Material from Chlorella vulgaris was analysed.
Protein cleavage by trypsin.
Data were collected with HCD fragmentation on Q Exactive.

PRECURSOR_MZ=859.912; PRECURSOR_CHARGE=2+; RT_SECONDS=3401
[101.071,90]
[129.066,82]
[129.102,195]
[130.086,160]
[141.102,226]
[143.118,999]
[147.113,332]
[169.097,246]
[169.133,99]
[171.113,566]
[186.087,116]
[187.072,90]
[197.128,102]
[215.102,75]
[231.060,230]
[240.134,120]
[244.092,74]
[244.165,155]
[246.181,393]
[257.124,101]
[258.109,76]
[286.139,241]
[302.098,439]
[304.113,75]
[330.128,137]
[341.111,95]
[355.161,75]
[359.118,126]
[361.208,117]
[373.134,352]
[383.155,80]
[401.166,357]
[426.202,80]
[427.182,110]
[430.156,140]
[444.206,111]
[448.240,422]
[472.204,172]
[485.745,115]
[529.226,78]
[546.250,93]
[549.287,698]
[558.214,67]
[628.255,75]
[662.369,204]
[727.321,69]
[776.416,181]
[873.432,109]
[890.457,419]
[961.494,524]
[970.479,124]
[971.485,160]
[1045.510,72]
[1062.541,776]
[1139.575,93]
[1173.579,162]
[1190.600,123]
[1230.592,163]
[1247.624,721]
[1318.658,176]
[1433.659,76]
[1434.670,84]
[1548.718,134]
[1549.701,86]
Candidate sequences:
1. AVDN(deam)AGQTANNITSDVK (confident)
Modifications: deamidation on N4
Chemical formula: C69H115N21O30
Matched intensity: 78%
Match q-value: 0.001
Protein match: Antifreeze protein (D9Q98_007846, A0A9D4THN4)
Organism: Chlorella vulgaris
Fragment assignments:
- 147.11: y1 +K
- 246.18: y2 +V
- 361.21: y3 +D
- 448.24: y4 +S
- 549.29: y5 +T
- 662.37: y6 +I
- 776.42: y7 +N
- 890.46: y8 +N
- 961.49: y9 +A
- 1062.54: y10 +T
- 1190.60: y11 +Q
- 1247.62: y12 +G
- 1318.66: y13 +A
- 1548.72: y15 +DN(deam)
- 171.11: b2 +AV
- 286.14: b3 +D
- 401.17: b4 +N(deam)
- 472.20: b5 +A
- 529.23: b6 +G
- 129.10: y1-H2O
- 130.09: y1-NH3
- 873.43: y8-NH3
- 1045.51: y10-NH3
- 1173.58: y11-NH3
- 1230.59: y12-NH3
- 383.16: b4-H2O
- 143.12: a2
- 444.21: a5
- 129.07: int AG
- 186.09: int GQ
- 187.07: int N(deam)A
- 215.10: int VD
- 231.06: int DN(deam)
- 244.09: int N(deam)AG
- 257.12: int AGQ
- 302.10: int DN(deam)A
- 304.11: int TSD
- 330.13: int VDN(deam)
- 359.12: int DN(deam)AG
- 101.07: imm(Q)